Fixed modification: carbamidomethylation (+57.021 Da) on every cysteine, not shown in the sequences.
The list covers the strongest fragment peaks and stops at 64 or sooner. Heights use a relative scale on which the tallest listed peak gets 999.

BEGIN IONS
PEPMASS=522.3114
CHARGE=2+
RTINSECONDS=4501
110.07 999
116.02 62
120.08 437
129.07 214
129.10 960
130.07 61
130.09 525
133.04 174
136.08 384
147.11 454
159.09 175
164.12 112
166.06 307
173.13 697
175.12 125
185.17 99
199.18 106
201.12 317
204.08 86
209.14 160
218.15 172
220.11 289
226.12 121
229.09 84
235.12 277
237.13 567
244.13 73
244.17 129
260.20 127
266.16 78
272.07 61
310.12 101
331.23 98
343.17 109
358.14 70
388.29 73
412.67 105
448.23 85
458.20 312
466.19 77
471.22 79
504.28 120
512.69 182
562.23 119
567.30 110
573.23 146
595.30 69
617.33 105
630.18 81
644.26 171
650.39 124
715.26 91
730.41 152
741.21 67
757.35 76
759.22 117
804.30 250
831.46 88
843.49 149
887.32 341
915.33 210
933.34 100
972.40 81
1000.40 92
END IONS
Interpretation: SLLLNNELK
Probability: 99%
Elemental formula: C46H82N12O15; Bond coverage: 5 of 8; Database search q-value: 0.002; Species: Mus musculus; Residues the ladder does not order: S1-L2, N5-E7
Marked peaks: 129.10 y1-H2O, 130.09 y1-NH3, 147.11 y1, 173.13 a2, 201.12 b2, 260.20 y2, 358.14 internal NNE, 471.22 internal LNNE, 617.33 y5, 730.41 y6, 843.49 y7

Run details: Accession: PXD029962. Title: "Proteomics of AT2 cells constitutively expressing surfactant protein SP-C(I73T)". Derived from Mus musculus. Sample details: strain: C57BL/6J; material: isolated lung alveolar type 2 cells; genotype: wild type (WT/CreERT). Proteolytic enzyme: trypsin. The mass spectrometer used was Q Exactive HF, with HCD as the fragmentation method.